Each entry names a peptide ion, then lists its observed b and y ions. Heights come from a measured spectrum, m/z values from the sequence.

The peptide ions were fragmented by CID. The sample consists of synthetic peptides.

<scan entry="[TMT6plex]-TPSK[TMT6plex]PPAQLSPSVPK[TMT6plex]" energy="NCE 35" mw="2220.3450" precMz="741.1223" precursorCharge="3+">
<moz>1749.031 1465.878 1378.846 1349.799 1252.746 1155.693 1137.703 1084.656 1066.666 956.598 946.074 897.548 875.019 872.561 854.032 843.514 825.485 756.482 733.443 689.927 675.403 659.429 633.385 626.877 572.397 569.355 542.832 533.837 515.303 485.310 478.803 473.328 436.784 422.260 378.744 376.276 331.218 330.218 286.702</moz>
<int>1 2 2 9 2 2 2 5 2 12 84 2 22 17 4 26 16 60 49 74 36 12 65 3 7 23 7 2 3 2 1 100 18 6 2 11 22 2 5</int>
<label>"b_13+" "b_10+" "b_9+" "y_11+" "y_10+" "y_9+" "b_7+" "y_8+" "b_6+" "y_7+" "y_14++" "y_13++" "b_13++" "b_4+" "y_12++" "y_6+" "b_12++" "y_5+" "b_10++" "b_9++" "y_11++" "y_4+" "b_8++" "y_10++" "y_3+" "b_7++" "y_8++" "b_6++" "b_3+" "b_5++" "y_7++" "y_2+" "b_4++" "y_6++" "y_5++" "y_1+" "b_1+" "y_4++" "y_3++"</label>
</scan>

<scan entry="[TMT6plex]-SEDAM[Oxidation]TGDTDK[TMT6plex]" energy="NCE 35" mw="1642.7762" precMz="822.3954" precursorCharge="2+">
<moz>1268.515 1083.519 1052.440 865.446 779.344 764.399 707.377 592.350 561.272 376.276</moz>
<int>50 50 38 12 12 25 12 75 100 75</int>
<label>"b_10+" "y_8+" "b_8+" "y_6+" "b_5+" "y_5+" "y_4+" "y_3+" "b_3+" "y_1+"</label>
</scan>

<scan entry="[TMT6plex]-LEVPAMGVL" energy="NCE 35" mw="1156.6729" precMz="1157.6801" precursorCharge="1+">
<moz>1026.586 927.517 870.496 739.455 686.391 668.418 587.322 571.365 472.297 343.254</moz>
<int>100 41 48 29 4 7 15 98 60 5</int>
<label>"b_8+" "b_7+" "b_6+" "b_5+" "y_7+" "b_4+" "y_6+" "b_3+" "b_2+" "b_1+"</label>
</scan>

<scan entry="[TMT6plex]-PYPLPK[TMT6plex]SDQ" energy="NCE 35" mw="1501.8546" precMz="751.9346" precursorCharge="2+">
<moz>1176.646 1013.583 916.530 803.446 700.423 678.900 621.387 587.339 577.871 490.286</moz>
<int>2 22 1 16 9 100 4 1 3 15</int>
<label>"y_8+" "y_7+" "y_6+" "y_5+" "b_4+" "b_8++" "b_7++" "b_3+" "b_6++" "b_2+"</label>
</scan>

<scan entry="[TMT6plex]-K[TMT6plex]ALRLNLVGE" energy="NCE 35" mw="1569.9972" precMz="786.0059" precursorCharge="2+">
<moz>1267.861 1154.777 1040.734 984.584 927.650 913.547 800.462 771.549 712.479 683.969 658.465 644.361 634.434 587.428 577.892 520.871 457.277</moz>
<int>5 4 2 21 4 6 6 11 66 100 8 3 74 19 61 5 2</int>
<label>"b_7+" "b_6+" "b_5+" "y_9+" "b_4+" "y_8+" "y_7+" "b_3+" "b_9++" "b_8++" "b_2+" "y_6+" "b_7++" "b_1+" "b_6++" "b_5++" "y_8++"</label>
</scan>

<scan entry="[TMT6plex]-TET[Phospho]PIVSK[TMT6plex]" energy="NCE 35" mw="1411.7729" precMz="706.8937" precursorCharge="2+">
<moz>1037.512 953.527 950.480 851.411 772.513 675.460 641.274 562.376 463.308 460.260 386.760 376.276 331.218</moz>
<int>2 1 4 3 100 17 9 6 9 6 2 7 2</int>
<label>"b_7+" "y_6+" "b_6+" "b_5+" "y_5+" "y_4+" "b_3+" "y_3+" "y_2+" "b_2+" "y_5++" "y_1+" "b_1+"</label>
</scan>

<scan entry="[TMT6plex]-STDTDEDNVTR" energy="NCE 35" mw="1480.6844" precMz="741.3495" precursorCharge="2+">
<moz>1307.580 1206.532 1165.497 1107.464 1064.449 993.421 949.422 878.394 848.374 749.352 733.348 634.325 604.305 533.277 532.728 489.278 418.250 375.235 317.202 276.167</moz>
<int>6 11 7 9 6 81 66 19 3 45 46 7 23 81 7 100 5 1 3 1</int>
<label>"b_10+" "b_9+" "y_10+" "b_8+" "y_9+" "b_7+" "y_8+" "b_6+" "y_7+" "b_5+" "y_6+" "b_4+" "y_5+" "b_3+" "y_9++" "y_4+" "b_2+" "y_3+" "b_1+" "y_2+"</label>
</scan>

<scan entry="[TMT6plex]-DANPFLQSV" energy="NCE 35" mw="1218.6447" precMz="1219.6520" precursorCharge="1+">
<moz>1102.573 1015.541 887.482 875.462 804.425 774.398 690.382 627.330 530.277 416.234 345.197</moz>
<int>38 100 75 1 1 47 10 8 39 5 2</int>
<label>"b_8+" "b_7+" "b_6+" "y_8+" "y_7+" "b_5+" "y_6+" "b_4+" "b_3+" "b_2+" "b_1+"</label>
</scan>

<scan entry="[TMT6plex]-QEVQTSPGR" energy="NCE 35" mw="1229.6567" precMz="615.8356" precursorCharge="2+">
<moz>1056.552 999.531 902.478 873.442 815.446 744.400 714.398 645.331 586.340 517.273 487.271 437.225 416.225 372.704 358.229 329.193 259.140 232.140 175.119</moz>
<int>31 2 64 55 35 66 49 26 65 22 100 2 19 3 37 28 2 1 6</int>
<label>"b_8+" "b_7+" "b_6+" "y_8+" "b_5+" "y_7+" "b_4+" "y_6+" "b_3+" "y_5+" "b_2+" "y_8++" "y_4+" "y_7++" "b_1+" "y_3+" "y_5++" "y_2+" "y_1+"</label>
</scan>

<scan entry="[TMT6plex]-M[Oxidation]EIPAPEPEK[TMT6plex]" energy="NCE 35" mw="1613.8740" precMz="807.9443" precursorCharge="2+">
<moz>1239.613 1238.683 1110.570 1109.640 1013.518 996.556 899.504 828.466 787.422 716.385 619.332 602.371 555.324 506.248 505.318 414.737 377.206 376.276</moz>
<int>6 4 4 10 18 100 4 28 11 1 47 51 35 19 2 2 3 10</int>
<label>"b_9+" "y_9+" "b_8+" "y_8+" "b_7+" "y_7+" "y_6+" "y_5+" "b_5+" "b_4+" "b_3+" "y_3+" "y_8++" "b_2+" "y_2+" "y_5++" "b_1+" "y_1+"</label>
</scan>

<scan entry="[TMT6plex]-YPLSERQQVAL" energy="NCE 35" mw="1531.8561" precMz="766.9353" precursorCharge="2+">
<moz>1231.663 1140.637 1103.605 1043.584 975.546 930.500 843.468 819.445 714.426 701.388 690.402 665.869 616.335 603.370 570.822 552.306 490.286 488.277 393.234</moz>
<int>2 100 1 3 3 6 2 12 13 47 5 32 13 9 1 4 1 4 39</int>
<label>"b_8+" "y_10+" "b_7+" "y_9+" "b_6+" "y_8+" "y_7+" "b_5+" "y_6+" "b_10++" "b_4+" "b_9++" "b_8++" "b_3+" "y_10++" "b_7++" "b_2+" "b_6++" "b_1+"</label>
</scan>

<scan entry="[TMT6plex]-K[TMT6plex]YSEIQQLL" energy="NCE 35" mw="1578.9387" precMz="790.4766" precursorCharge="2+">
<moz>1207.709 1079.650 966.566 750.491 724.929 668.387 604.358 587.428 540.329 483.787</moz>
<int>7 8 4 2 39 100 25 2 3 6</int>
<label>"b_6+" "b_5+" "b_4+" "b_2+" "b_8++" "b_7++" "b_6++" "b_1+" "b_5++" "b_4++"</label>
</scan>

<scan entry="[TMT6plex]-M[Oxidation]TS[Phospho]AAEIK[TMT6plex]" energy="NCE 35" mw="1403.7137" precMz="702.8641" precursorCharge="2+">
<moz>1029.453 1028.523 927.475 916.368 787.326 760.477 716.289 689.440 645.252 618.402 514.765 489.360 478.253 377.206 376.276 345.223</moz>
<int>17 6 4 14 8 42 2 24 100 28 1 30 5 16 39 2</int>
<label>"b_7+" "y_7+" "y_6+" "b_6+" "b_5+" "y_5+" "b_4+" "y_4+" "b_3+" "y_3+" "y_7++" "y_2+" "b_2+" "b_1+" "y_1+" "y_4++"</label>
</scan>